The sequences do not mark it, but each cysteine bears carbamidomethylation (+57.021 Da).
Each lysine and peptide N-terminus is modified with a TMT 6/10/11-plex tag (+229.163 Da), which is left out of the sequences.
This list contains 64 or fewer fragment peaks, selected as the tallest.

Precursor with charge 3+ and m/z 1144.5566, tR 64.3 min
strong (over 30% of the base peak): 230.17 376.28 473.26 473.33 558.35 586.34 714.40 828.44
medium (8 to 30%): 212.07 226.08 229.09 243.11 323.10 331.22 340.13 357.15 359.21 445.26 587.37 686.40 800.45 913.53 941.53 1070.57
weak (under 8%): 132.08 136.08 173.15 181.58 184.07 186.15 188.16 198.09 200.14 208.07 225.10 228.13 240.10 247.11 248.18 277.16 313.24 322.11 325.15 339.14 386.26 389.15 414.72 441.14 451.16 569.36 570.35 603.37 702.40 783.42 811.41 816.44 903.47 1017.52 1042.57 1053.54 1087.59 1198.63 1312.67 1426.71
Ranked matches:
1. ENIQNIEQNNINNQYNQNNSNDNPK, very strong, 99%
Theoretical neutral mass: 3430.6503 Da; Error: -0.7 ppm; Intensity explained: 82%; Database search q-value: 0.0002; Protein match: Ubiquitin carboxyl-terminal hydrolase (PF3D7_0527200, Q8I3J3); Organism: Plasmodium falciparum; Residues whose order the peaks leave open: I11-N18
Peaks accounted for:
mz,ion
473.33,y2
828.44,b5
230.17,tag ion
473.26,b2
714.40,b4
586.34,b3
376.28,y1
558.35,a3
359.21,b1
941.53,b6
587.37,y3
1070.57,b7
243.11,int. QN
800.45,a5
229.09,int. NN
913.53,a6
686.40,a4
331.22,a1
445.26,a2
357.15,int. QNN
200.14,int. NI-28
136.08,immonium Y
811.41,b5-17
702.40,y4
903.47,y6
1198.63,b8
228.13,int. NI
1017.52,y7
816.44,y5
569.36,y3-18
1312.67,b9
570.35,y3-17
1053.54,b7-17
1426.71,b10
1042.57,a7

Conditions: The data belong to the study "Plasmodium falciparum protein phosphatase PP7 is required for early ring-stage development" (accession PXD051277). The sample analysed here came from Plasmodium falciparum 3D7. Enzyme used for proteolysis: trypsin. Mass spectrometer: Orbitrap Eclipse. Fragmentation method: HCD.